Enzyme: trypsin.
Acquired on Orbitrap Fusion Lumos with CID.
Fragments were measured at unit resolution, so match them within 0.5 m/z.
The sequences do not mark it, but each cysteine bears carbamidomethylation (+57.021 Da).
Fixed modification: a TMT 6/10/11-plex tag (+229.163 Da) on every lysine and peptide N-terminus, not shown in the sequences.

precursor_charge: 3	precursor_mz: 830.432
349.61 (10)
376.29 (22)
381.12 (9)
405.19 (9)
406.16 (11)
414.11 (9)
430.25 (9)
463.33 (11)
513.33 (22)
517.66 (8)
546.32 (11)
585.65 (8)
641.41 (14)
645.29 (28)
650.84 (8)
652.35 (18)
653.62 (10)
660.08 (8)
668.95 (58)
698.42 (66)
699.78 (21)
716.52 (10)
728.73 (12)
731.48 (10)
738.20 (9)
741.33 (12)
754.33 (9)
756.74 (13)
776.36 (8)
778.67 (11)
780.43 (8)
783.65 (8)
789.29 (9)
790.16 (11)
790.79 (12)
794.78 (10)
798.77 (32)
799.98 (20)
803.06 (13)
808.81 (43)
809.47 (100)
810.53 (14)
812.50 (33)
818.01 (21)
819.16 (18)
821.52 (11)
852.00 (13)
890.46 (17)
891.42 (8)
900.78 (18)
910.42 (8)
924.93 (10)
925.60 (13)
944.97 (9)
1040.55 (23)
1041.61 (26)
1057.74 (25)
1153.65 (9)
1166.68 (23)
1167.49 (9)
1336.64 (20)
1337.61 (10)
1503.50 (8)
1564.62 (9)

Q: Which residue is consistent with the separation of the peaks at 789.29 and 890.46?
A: Gap of 101.17 observed, consistent with residue mass 101.05 for threonine (T).

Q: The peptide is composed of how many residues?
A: The peptide is 20 residues long.

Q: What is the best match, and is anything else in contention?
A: SLSQGSTNSNMLDVQGGAHK
Confidence in the match: 0.99
Runners-up: none in contention

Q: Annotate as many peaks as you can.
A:
y1 376.29
y2 513.33
y4 641.41
y5 698.42
y7 925.60
y7^2 463.33
y8 1040.55
y9 1153.65
y11^2 699.78
b2 430.25
b4 645.29
b6 789.29
b7 890.46
b11 1336.64
b11^2 668.95
b13 1564.62
b16^2 924.93
b19^2 1057.74
y6-NH3 809.47
b12-H2O^2 716.52
y6-NH3 iso1 810.53
b7 iso1 891.42
b11 iso1 1337.61

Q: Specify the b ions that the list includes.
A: b2, b4, b6, b7, b11, b13, b16 and b19.